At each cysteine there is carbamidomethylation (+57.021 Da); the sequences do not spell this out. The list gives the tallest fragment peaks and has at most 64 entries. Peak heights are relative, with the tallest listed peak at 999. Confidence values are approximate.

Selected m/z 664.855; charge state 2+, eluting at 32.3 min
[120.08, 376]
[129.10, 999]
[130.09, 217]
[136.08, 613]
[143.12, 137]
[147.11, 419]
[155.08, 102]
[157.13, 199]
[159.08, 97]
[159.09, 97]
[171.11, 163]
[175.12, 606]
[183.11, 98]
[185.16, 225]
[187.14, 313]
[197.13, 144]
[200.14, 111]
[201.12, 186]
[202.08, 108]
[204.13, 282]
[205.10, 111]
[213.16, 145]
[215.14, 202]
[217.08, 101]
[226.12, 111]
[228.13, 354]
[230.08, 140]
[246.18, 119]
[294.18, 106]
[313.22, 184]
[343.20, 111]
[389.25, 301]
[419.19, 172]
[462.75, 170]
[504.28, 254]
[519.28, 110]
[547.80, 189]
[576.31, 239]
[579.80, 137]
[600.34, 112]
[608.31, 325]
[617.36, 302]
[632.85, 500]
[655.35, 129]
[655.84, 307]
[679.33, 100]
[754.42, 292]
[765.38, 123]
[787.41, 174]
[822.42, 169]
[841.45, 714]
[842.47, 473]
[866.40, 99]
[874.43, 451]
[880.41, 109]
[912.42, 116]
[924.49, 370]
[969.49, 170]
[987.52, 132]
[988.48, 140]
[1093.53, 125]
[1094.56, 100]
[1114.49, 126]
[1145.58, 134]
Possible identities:
#1 LGGLM[+15.9949]SHIDTIR	confident, 99%
Chemical formula: C56H97N17O18S
Theoretical neutral mass: 1327.6918 Da
Matched intensity: 38%
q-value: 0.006
Observed mass: 1327.695 Da
Order not shown by the fragments: T10-I11
Peak annotations: 841.45 y7 | 175.12 y1 | 632.85 precursor-CH4SO++ | 924.49 y8-CH4SO | 228.13 b3 | 608.31 y11++ | 655.84 precursor-H2O++ | 617.36 y5 | 389.25 y3 | 754.42 y6 | 504.28 y4 | 576.31 y11-CH4SO++ | 547.80 y10-CH4SO++ | 171.11 b2 | 988.48 y8 | 143.12 a2 | 579.80 y10++ | 600.34 y5-NH3 | 200.14 a3

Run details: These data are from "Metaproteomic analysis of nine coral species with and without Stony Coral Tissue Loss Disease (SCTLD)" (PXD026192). Conditions of this sample: organism: Meandrina meandrites; material: coral nubbin (tissue with skeleton). Proteolytic enzyme: trypsin. Source instrument: Orbitrap Fusion Lumos.